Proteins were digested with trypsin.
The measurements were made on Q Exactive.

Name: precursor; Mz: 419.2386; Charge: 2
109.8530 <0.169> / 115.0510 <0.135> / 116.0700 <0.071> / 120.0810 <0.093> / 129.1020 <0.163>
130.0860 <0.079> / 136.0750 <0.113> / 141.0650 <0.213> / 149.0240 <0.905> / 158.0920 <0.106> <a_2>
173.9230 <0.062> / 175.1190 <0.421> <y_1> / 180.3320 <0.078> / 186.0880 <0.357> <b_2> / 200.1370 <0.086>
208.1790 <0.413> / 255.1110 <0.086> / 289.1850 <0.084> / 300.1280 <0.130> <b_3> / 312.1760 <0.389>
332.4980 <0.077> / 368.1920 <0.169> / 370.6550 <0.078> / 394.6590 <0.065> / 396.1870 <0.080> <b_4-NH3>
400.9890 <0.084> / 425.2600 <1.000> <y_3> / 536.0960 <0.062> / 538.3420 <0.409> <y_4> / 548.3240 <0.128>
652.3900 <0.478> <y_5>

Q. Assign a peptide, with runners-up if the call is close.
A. NANIHLR
Estimated probability: 0.90
Alternatives: none